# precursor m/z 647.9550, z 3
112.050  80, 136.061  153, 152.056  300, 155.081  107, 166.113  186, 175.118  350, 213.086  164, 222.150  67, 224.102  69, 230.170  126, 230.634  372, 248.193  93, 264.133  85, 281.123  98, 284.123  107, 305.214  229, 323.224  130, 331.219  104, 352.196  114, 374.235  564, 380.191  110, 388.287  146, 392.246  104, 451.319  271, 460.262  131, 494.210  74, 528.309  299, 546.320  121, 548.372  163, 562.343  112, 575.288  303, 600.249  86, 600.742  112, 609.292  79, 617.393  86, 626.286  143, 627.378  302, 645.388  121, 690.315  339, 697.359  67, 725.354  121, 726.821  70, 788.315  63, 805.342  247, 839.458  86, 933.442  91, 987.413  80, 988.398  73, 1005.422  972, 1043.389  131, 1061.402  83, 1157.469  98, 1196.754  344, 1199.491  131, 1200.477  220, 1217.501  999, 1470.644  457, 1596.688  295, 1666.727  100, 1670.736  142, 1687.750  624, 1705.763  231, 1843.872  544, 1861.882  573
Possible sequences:
* (+304.21)-S(+79.97)PGVPDAEDDDERR 0.99
Modified residues: a TMTpro tag on the N-terminus and phosphorylation on S1
Chemical formula: C69[13C]7H122N21[15N]2O34P
Theoretical neutral mass: 1940.8438 Da
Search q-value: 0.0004
Source protein: Retrotransposon-derived protein PEG10 (Peg10, Q7TN75)
Residues whose order the peaks leave open: P2-G3, P5-D6, A7-E8
Interpreted peaks:
112.050  80 "unassigned", 136.061  153 "unassigned", 152.056  300 "unassigned", 155.081  107 "int. PG", 166.113  186 "y2++", 175.118  350 "y1+", 213.086  164 "int. PD", 222.150  67 "unassigned", 224.102  69 "unassigned", 230.170  126 "unassigned", 230.634  372 "y3++", 248.193  93 "unassigned", 264.133  85 "unassigned", 281.123  98 "unassigned", 284.123  107 "int. PDA", 305.214  229 "cleaved tag", 323.224  130 "unassigned", 331.219  104 "y2+", 352.196  114 "unassigned", 374.235  564 "unassigned", 380.191  110 "unassigned", 388.287  146 "unassigned", 392.246  104 "unassigned", 451.319  271 "unassigned", 460.262  131 "y3+", 494.210  74 "y8-H2O++", 528.309  299 "b3-H3PO4+", 546.320  121 "unassigned", 548.372  163 "unassigned", 562.343  112 "unassigned", 575.288  303 "y4+", 600.249  86 "y10-H2O++", 600.742  112 "y10-NH3++", 609.292  79 "unassigned", 617.393  86 "unassigned", 626.286  143 "b3+", 627.378  302 "b4-H3PO4+", 645.388  121 "unassigned", 690.315  339 "y5+", 697.359  67 "a4+", 725.354  121 "b4+", 726.821  70 "y13-H2O++", 788.315  63 "y6-NH3+", 805.342  247 "y6+", 839.458  86 "b6-H3PO4+", 933.442  91 "unassigned", 987.413  80 "y8-H2O+", 988.398  73 "y8-NH3+", 1005.422  972 "y8+", 1043.389  131 "unassigned", 1061.402  83 "unassigned", 1157.469  98 "unassigned", 1196.754  344 "unassigned", 1199.491  131 "y10-H2O+", 1200.477  220 "y10-NH3+", 1217.501  999 "y10+", 1470.644  457 "y13+", 1596.688  295 "unassigned", 1666.727  100 "unassigned", 1670.736  142 "unassigned", 1687.750  624 "unassigned", 1705.763  231 "unassigned", 1843.872  544 "unassigned", 1861.882  573 "unassigned"

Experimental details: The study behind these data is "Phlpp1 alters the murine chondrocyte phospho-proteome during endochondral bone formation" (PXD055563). This one is from Mus musculus. The sample: material: chondrocytes; extract: phosphopeptide enriched (Fe-NTA); fraction: 07. Enzyme: trypsin. MS/MS acquired on Orbitrap Fusion Lumos.